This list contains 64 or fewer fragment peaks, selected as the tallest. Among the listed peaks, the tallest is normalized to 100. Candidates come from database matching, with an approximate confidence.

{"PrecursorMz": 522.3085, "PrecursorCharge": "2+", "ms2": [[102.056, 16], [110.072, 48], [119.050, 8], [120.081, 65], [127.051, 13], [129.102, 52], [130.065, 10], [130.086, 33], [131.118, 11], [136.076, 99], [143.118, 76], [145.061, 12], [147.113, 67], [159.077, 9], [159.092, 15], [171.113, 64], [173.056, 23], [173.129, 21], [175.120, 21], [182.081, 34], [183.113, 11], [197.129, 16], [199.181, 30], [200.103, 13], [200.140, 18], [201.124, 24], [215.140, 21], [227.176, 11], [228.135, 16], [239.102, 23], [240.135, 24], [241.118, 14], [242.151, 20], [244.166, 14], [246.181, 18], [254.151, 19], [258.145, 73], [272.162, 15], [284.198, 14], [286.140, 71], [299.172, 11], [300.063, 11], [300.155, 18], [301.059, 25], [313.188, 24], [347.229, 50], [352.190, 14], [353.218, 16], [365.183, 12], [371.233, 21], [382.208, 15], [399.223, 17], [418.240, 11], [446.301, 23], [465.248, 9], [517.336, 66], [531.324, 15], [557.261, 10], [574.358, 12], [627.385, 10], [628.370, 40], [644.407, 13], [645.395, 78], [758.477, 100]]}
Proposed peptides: {"N(+0.98)GIIQAVTVK": 0.98}
Modified residues: deamidation on N1 | Elemental formula: C46H82N12O15 | Bond coverage: 8 of 9 | Protein match: Uncharacterized protein YceH (yceH, O34833) | Position in protein: 260-269 | Species: Bacillus subtilis | Order taken from the database: N1-G2
Fragment annotation: 129.102 (y1-H2O), 130.086 (y1-NH3), 145.061 (a2), 147.113 (y1), 173.056 (b2), 246.181 (y2), 254.151 (int. AVT-H2O), 258.145 (a3), 272.162 (int. AVT), 284.198 (int. GII), 286.140 (b3), 299.172 (int. QAV), 313.188 (int. IQA), 347.229 (y3), 371.233 (y7-NH3++), 399.223 (b4), 446.301 (y4), 517.336 (y5), 627.385 (y6-H2O), 628.370 (y6-NH3), 645.395 (y6), 758.477 (y7)

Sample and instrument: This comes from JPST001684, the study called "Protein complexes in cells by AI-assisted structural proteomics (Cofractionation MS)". Organism: Bacillus subtilis subsp. subtilis str. 168. Sample conditions: strain: 168. Enzymatic digestion was performed using trypsin. Instrument = Q Exactive.